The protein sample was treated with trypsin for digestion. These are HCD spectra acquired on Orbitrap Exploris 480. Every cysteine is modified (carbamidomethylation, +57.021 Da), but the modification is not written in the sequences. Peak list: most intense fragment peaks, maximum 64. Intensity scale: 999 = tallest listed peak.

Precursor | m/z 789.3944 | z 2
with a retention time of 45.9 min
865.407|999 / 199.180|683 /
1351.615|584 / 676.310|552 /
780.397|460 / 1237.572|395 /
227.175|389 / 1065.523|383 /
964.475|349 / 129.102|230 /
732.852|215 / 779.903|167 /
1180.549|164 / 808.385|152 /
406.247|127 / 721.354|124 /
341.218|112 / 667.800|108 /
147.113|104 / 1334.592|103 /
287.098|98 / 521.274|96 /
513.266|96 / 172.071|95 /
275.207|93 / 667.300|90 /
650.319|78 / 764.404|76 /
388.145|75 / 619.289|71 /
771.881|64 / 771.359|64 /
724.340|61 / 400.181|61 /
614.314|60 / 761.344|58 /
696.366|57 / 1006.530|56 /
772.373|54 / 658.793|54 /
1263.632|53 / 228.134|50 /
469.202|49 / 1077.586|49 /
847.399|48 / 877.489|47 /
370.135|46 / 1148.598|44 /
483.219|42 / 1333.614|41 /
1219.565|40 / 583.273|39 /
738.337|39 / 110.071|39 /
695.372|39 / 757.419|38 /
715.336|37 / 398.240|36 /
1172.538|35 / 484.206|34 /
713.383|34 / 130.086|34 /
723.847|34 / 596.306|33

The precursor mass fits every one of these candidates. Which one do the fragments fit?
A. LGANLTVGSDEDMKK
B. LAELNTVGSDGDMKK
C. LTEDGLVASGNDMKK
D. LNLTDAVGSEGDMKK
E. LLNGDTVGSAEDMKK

E, that is, LLNGDTVGSAEDMKK.

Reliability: 99%
Fragment matches: 129.102 = y1-H2O; 130.086 = y1-NH3; 147.113 = y1; 172.071 = int NG; 199.180 = a2; 227.175 = b2; 228.134 = int LN; 275.207 = y2; 287.098 = int NGD; 341.218 = b3; 388.145 = int NGDT; 398.240 = b4; 400.181 = int LNGD; 406.247 = y3; 513.266 = b5; 521.274 = y4; 596.306 = b6-H2O; 614.314 = b6; 619.289 = y12(2+); 650.319 = y5; 667.300 = y13-H2O(2+); 667.800 = y13-NH3(2+); 676.310 = y13(2+); 695.372 = b7-H2O; 713.383 = b7; 721.354 = y6; 723.847 = y14-H2O(2+); 724.340 = y14-NH3(2+); 732.852 = y14(2+); 808.385 = y7; 847.399 = y8-H2O; 865.407 = y8; 964.475 = y9; 1065.523 = y10; 1172.538 = b12; 1180.549 = y11; 1219.565 = y12-H2O; 1237.572 = y12; 1333.614 = y13-H2O; 1334.592 = y13-NH3; 1351.615 = y13
Probably co-isolated: QGKDAAEIYIQQGR [z=2] - 764.404 = y6; 877.489 = y7; 1006.530 = y8; 1148.598 = y10; 1263.632 = y11